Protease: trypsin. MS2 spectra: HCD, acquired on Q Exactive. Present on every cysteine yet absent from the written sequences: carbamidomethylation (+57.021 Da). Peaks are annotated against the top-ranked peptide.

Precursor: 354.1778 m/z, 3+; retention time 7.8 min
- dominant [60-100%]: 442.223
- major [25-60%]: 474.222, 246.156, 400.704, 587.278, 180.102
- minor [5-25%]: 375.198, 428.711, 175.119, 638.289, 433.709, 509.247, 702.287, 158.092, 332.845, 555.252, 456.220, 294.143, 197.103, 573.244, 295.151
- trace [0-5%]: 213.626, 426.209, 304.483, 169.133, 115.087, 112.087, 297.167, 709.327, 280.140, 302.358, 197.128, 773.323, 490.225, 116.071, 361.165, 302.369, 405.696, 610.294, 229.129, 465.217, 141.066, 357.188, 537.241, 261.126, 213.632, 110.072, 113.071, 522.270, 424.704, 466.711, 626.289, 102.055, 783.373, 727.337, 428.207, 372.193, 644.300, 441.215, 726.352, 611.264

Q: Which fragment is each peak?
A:
175.119  y(1) +R
246.156  y(2) +A
375.198  y(3) +E
490.225  y(4) +D
587.278  y(5) +P
294.143  y(5)^2
372.193  y(6)^2 +R
400.704  y(7)^2 +G
474.222  y(8)^2 +M[Oxidation]
261.126  b(2) +IM[Oxidation]
158.092  y(1)-NH3
229.129  y(2)-NH3
357.188  y(3)-H2O
726.352  y(6)-NH3
783.373  y(7)-NH3
442.223  y(8)-CH4SO^2
465.217  y(8)-H2O^2
197.128  b(2)-CH4SO
332.845  p-CH4SO^3
361.165  M[Oxidation]GR internal
426.209  GRPD internal
102.055  E immonium
112.087  R-NH3 immonium

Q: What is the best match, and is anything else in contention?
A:
* IM[Oxidation]GRPDEAR [99%]